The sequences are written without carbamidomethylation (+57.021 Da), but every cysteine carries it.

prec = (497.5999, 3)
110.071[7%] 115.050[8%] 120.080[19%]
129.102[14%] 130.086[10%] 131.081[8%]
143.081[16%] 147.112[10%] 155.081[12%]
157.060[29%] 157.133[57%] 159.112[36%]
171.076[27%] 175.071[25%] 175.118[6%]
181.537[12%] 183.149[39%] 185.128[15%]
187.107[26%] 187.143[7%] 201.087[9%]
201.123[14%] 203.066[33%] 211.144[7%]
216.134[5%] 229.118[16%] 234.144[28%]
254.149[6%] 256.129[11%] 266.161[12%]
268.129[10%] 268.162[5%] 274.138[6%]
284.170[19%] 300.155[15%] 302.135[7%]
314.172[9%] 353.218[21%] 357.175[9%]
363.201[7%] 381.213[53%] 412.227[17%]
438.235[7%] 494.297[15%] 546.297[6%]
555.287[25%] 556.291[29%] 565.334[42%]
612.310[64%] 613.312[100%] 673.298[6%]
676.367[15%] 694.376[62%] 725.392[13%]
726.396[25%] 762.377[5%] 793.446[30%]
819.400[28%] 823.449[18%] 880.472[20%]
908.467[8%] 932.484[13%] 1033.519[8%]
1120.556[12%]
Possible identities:
1. AISVSTLGTDYVHK (confidence 0.99)
Mods: none | Mass error: +0.1 ppm | Matched intensity: 20% | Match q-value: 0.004 | Organism: Mus musculus | Specificity: one end was not made by the enzyme | Stretches of unproven order: A1-I2, S3-V4, T9-D10, Y11-V12
Interpreted peaks:
110.071[7%] [Imm-H] 115.050[8%] [unknown] 120.080[19%] [unknown]
129.102[14%] [y_1-H2O] 130.086[10%] [y_1-NH3] 131.081[8%] [unknown]
143.081[16%] [unknown] 147.112[10%] [y_1] 155.081[12%] [unknown]
157.060[29%] [unknown] 157.133[57%] [a_2] 159.112[36%] [unknown]
171.076[27%] [unknown] 175.071[25%] [unknown] 175.118[6%] [unknown]
181.537[12%] [unknown] 183.149[39%] [unknown] 185.128[15%] [b_2]
187.107[26%] [unknown] 187.143[7%] [unknown] 201.087[9%] [unknown]
201.123[14%] [unknown] 203.066[33%] [unknown] 211.144[7%] [unknown]
216.134[5%] [unknown] 229.118[16%] [unknown] 234.144[28%] [unknown]
254.149[6%] [b_3-H2O] 256.129[11%] [unknown] 266.161[12%] [y_2-H2O]
268.129[10%] [unknown] 268.162[5%] [unknown] 274.138[6%] [unknown]
284.170[19%] [y_2] 300.155[15%] [unknown] 302.135[7%] [unknown]
314.172[9%] [unknown] 353.218[21%] [b_4-H2O] 357.175[9%] [unknown]
363.201[7%] [unknown] 381.213[53%] [unknown] 412.227[17%] [unknown]
438.235[7%] [unknown] 494.297[15%] [unknown] 546.297[6%] [y_4]
555.287[25%] [unknown] 556.291[29%] [unknown] 565.334[42%] [unknown]
612.310[64%] [unknown] 613.312[100%] [unknown] 673.298[6%] [unknown]
676.367[15%] [unknown] 694.376[62%] [unknown] 725.392[13%] [unknown]
726.396[25%] [unknown] 762.377[5%] [y_6] 793.446[30%] [unknown]
819.400[28%] [y_7] 823.449[18%] [unknown] 880.472[20%] [unknown]
908.467[8%] [unknown] 932.484[13%] [y_8] 1033.519[8%] [y_9]
1120.556[12%] [y_10]

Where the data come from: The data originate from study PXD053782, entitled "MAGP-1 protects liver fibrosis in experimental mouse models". Species of origin: Mus musculus. Sample details: material: liver extracellular matrix scaffold; genotype: wild type (Mfap2+/+ littermate); treatment: carbon tetrachloride (CCl4) injection; time: 8 weeks of CCl4; extract: decellularized insoluble matrix, in-solution digest. Proteins were digested with trypsin. Tandem mass spectra were obtained on LTQ Orbitrap Elite by means of HCD fragmentation.